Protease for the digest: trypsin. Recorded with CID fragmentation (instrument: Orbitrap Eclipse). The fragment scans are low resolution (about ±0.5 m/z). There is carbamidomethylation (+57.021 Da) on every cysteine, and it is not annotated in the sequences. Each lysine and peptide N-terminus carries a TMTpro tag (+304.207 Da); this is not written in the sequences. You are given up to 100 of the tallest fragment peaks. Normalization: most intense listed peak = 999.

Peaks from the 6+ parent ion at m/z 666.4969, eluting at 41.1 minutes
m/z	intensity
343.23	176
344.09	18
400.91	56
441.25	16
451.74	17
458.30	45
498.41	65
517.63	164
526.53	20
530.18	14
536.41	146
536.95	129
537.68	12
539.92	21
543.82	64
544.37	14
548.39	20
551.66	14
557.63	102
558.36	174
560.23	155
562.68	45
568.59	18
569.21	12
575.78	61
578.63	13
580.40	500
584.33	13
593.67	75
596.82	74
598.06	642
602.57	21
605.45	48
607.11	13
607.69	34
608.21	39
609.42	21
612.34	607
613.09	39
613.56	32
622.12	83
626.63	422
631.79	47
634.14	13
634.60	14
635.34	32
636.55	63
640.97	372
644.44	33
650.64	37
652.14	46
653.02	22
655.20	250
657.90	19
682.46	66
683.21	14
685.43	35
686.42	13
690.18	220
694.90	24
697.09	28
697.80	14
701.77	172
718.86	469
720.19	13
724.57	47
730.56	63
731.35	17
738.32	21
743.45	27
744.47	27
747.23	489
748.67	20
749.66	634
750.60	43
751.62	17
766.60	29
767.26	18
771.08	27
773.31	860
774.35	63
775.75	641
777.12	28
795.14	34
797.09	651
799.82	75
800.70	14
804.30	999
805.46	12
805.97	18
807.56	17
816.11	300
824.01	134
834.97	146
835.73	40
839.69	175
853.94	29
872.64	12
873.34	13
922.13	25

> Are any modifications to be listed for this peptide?
No, nothing to report.

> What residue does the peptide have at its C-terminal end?
Lysine, K.

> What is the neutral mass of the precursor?
3992.938 Da, from (m/z − 1.00728) × 6.

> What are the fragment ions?
685.43 -> y3 +PHK; 343.23 -> y3^2; 690.18 -> y9^2; 839.69 -> y14^2; 598.06 -> b5^2; 749.66 -> b19^3; 773.31 -> b20^3 +A; 797.09 -> b21^3 +A; 816.11 -> b22^3 +G; 834.97 -> b23^3 +G; 701.77 -> b17^3 or y21-H2O^3; 686.42 -> y3+i

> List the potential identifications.
LKTENAGDQHGGGGGGGSGAAGGGGGENYDDPHK - good

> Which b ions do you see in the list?
b5, b19, b20, b21, b22 and b23.

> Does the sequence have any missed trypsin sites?
1: after K2.